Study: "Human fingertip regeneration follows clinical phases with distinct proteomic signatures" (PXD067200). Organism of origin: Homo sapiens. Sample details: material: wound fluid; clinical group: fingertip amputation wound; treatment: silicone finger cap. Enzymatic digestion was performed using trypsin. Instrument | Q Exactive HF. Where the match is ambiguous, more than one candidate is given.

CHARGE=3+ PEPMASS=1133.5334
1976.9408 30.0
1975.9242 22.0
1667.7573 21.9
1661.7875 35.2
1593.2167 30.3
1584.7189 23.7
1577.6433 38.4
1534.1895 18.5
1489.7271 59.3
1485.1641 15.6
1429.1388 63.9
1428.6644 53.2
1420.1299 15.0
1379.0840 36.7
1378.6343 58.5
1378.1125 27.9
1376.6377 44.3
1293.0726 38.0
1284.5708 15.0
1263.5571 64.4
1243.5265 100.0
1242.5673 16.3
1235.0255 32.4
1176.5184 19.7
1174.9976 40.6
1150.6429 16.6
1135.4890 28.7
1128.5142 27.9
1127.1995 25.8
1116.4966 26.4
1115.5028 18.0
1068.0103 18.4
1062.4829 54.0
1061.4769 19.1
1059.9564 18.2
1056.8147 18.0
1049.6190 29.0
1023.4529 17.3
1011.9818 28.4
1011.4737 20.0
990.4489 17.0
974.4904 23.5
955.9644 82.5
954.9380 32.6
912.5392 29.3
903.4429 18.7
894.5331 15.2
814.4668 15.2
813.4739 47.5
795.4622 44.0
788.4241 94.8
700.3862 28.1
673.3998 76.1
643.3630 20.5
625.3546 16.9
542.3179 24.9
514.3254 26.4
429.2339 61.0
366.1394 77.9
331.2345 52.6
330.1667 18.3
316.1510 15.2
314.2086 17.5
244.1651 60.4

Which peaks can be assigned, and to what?
y3+ 331.2345 | y6+ 673.3998 | y7+ 788.4241 | y8+ 903.4429 | y9+ 974.4904 | y11+ 1263.5571 | y12+ 1376.6377 | y13+ 1489.7271 | y15+ 1661.7875 | y18++ 1059.9564 | y20++ 1174.9976 | y21++ 1243.5265 | y22++ 1293.0726 | y23++ 1378.6343 | y24++ 1429.1388 | b3+ 314.2086 | b4+ 429.2339 | b5+ 542.3179 | b6+ 643.3630 | b7+ 814.4668 | b17++ 1011.9818 | y10-H2O+ 1116.4966 | y21-NH3++ 1235.0255 | y22-NH3++ 1284.5708 | y24-H2O++ 1420.1299 | y26-H2O++ 1534.1895 | y27-H2O++ 1584.7189 | b6-H2O+ 625.3546 | a5+ 514.3254 | int VTD 316.1510 | int TDL 330.1667

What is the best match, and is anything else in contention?
1) LVTDLTK(+43.01)VHTEC(+57.02)C(+57.02)HGDLLEC(+57.02)ADDRADLAK	highly likely, 90%